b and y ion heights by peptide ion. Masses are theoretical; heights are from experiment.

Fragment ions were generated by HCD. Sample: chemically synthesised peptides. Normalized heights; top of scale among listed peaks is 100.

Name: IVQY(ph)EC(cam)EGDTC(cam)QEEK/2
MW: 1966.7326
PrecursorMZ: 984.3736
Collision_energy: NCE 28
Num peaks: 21
147.113 14 y1
213.160 30 b2
276.155 15 y2
341.218 41 b3
405.198 13 y3
533.257 12 y4
584.248 31 b4
693.287 34 y5
713.291 18 b5
794.335 49 y6
873.321 3 b6
878.297 58 y13++
909.362 19 y7
927.832 18 y14++
966.383 100 y8
1002.364 10 b7
1095.426 49 y9
1174.412 5 b9
1255.457 75 y10
1384.499 57 y11
1627.529 63 y12

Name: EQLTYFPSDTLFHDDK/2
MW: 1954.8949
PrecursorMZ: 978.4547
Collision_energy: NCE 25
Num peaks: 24
147.113 1 y1
258.108 26 b2
262.140 6 y2
371.193 13 b3
377.167 6 y3
472.240 8 b4
514.226 13 y4
587.772 3 y10++
635.304 8 b5
661.294 11 y5
742.838 2 y12++
774.378 2 y6
782.372 13 b6
793.362 3 y13++
849.904 9 y14++
875.426 7 y7
990.453 2 y8
1077.485 5 y9
1174.537 100 y10
1321.606 46 y11
1484.669 20 y12
1585.717 15 y13
1694.770 2 b14
1698.801 5 y14

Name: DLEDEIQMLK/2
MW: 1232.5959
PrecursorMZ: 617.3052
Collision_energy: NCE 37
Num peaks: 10
147.113 79 y1
229.118 100 b2
260.197 57 y2
358.161 50 b3
391.237 79 y3
519.296 50 y4
632.380 43 y5
761.423 29 y6
876.450 57 y7
1005.492 57 y8

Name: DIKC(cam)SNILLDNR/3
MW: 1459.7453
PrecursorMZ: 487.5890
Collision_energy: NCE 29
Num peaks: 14
175.119 9 y1
229.118 10 b2
259.140 4 y4++
289.162 53 y2
359.663 8 b6++
404.189 30 y3
416.205 4 b7++
517.273 100 y4
604.276 3 b5
616.824 4 y10++
630.357 66 y5
718.319 41 b6
743.441 9 y6
831.403 23 b7

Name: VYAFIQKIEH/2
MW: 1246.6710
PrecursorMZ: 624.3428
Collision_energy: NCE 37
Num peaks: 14
156.077 75 y1
263.139 100 b2
285.119 23 y2
334.176 52 b3
384.224 8 y6++
398.203 19 y3
457.758 11 y7++
493.277 12 y8++
526.298 34 y4
574.809 11 y9++
654.357 28 y5
767.441 33 y6
914.509 24 y7
985.547 26 y8

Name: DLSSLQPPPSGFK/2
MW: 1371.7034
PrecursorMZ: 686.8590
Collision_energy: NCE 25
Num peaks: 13
229.118 6 b2
316.150 4 b3
403.182 5 b4
516.266 10 b5
535.287 2 y5
572.803 1 y11++
632.340 6 y6
644.325 12 b6
729.393 100 y7
857.452 11 y8
970.536 4 y9
1057.568 3 y10
1144.600 3 y11

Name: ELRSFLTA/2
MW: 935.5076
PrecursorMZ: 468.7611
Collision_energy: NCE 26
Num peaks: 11
191.103 60 y2
243.134 1 b2
317.171 2 b5++
373.713 4 b6++
399.235 3 b3
424.237 15 b7++
451.255 9 y4
633.336 24 b5
694.388 4 y6
746.420 100 b6
847.467 16 b7

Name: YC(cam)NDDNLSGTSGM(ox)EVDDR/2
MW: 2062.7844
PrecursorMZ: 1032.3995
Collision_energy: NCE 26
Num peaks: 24
175.119 13 y1
290.146 27 y2
324.101 27 b2
405.173 37 y3
438.144 3 b3
504.241 13 y4
553.171 13 b4
633.284 13 y5
668.198 17 b5
780.319 3 y6
782.241 13 b6
837.341 33 y7
870.852 10 y16++
895.325 33 b7
924.373 40 y8
950.868 10 y17++
982.357 17 b8
1025.420 17 y9
1082.442 70 y10
1169.474 100 y11
1282.558 23 y12
1396.601 13 y13
1511.628 3 y14
1740.698 3 y16

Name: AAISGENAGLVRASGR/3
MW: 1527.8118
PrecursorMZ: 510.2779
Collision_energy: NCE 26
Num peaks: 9
143.081 4 b2
256.166 4 b3
343.198 2 b4
500.786 5 y10++
565.307 4 y11++
593.818 33 y12++
637.334 100 y13++
693.876 20 y14++
729.395 2 y15++

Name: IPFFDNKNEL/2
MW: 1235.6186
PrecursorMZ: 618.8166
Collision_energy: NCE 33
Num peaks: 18
132.102 10 y1
211.144 32 b2
261.145 2 y2
358.213 8 b3
366.680 3 y6++
375.187 5 y3
503.282 14 y4
513.748 3 y8++
553.269 12 b9++
562.275 100 y9++
617.325 23 y5
620.308 9 b5
732.352 30 y6
734.351 5 b6
879.421 67 y7
1026.489 46 y8
1105.531 6 b9
1123.542 25 y9